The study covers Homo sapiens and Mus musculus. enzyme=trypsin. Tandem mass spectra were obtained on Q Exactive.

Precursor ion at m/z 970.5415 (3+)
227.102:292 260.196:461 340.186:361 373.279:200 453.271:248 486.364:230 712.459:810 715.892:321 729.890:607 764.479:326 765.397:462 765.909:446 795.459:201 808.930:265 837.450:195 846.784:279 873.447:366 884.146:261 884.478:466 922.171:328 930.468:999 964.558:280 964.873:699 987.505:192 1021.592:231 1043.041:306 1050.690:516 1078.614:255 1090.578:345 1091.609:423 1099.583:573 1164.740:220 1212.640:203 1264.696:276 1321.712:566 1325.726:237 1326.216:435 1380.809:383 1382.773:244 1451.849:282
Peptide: RIPVQAVWAGWGHASENPKLPELLLK
Confidence: 99%
Modifications: none | Error: -1.7 ppm | Bond coverage: 15 of 25
Peak assignments: b17^2 = 930.468; y6 = 712.459; precursor-NH3^3 = 964.873; b13^2 = 729.890; b20^2 = 1099.583; b12 = 1321.712; y9 = 1050.690; y2 = 260.196; y12 = 1380.809; b16^2 = 873.447; internal LPE = 340.186; b20-H2O^2 = 1090.578; b7 = 764.479; b19^2 = 1043.041; internal PE = 227.102; y13 = 1451.849; b11 = 1264.696; b15^2 = 808.930; b10 = 1078.614; internal LPEL = 453.271; b24^2 = 1325.726; b9 = 1021.592; y4 = 486.364; y10 = 1164.740; b22^2 = 1212.640; y3 = 373.279